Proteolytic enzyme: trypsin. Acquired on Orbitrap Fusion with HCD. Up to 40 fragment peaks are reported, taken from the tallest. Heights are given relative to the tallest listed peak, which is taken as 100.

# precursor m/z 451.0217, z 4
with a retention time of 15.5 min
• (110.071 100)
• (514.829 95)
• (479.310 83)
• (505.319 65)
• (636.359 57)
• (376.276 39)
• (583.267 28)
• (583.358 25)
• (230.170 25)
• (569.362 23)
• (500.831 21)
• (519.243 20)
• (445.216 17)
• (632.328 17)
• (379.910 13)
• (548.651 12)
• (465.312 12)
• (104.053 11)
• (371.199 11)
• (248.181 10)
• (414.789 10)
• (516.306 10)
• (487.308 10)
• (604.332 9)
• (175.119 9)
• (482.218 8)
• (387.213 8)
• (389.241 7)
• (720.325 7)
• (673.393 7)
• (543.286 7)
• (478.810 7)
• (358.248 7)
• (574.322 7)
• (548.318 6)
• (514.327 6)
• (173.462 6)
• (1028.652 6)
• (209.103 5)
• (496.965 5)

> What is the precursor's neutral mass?
The calculation (m/z − 1.00728) × 4 returns 1800.058 Da.

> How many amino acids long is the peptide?
Its length is 9 residues.

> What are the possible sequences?
* [TMT6plex]-QK[TMT6plex]LEAHMEK[TMT6plex] - 0.99

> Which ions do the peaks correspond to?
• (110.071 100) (imm H)
• (514.829 95) (b5++)
• (479.310 83) (b4++)
• (505.319 65) (y2)
• (636.359 57) (y3)
• (376.276 39) (y1)
• (583.267 28) (?)
• (583.358 25) (b6++)
• (230.170 25) (tag ion)
• (569.362 23) (?)
• (500.831 21) (?)
• (519.243 20) (?)
• (445.216 17) (?)
• (632.328 17) (?)
• (379.910 13) (?)
• (548.651 12) (?)
• (465.312 12) (?)
• (104.053 11) (imm M)
• (371.199 11) (?)
• (248.181 10) (?)
• (414.789 10) (b3++)
• (516.306 10) (?)
• (487.308 10) (y2-H2O)
• (604.332 9) (?)
• (175.119 9) (?)
• (482.218 8) (?)
• (387.213 8) (y4++)
• (389.241 7) (b6+++)
• (720.325 7) (?)
• (673.393 7) (?)
• (543.286 7) (?)
• (478.810 7) (?)
• (358.248 7) (b2++)
• (574.322 7) (?)
• (548.318 6) (?)
• (514.327 6) (?)
• (173.462 6) (?)
• (1028.652 6) (b5)
• (209.103 5) (int(AH))
• (496.965 5) (?)
Probably co-isolated: [TMT6plex]-EC[Carbamidomethyl]LHTFC[Carbamidomethyl]R [z=3] - y1 = 175.119, y3 = 482.218, b2 = 519.243, y4 = 583.267, b3 = 632.328, y5 = 720.325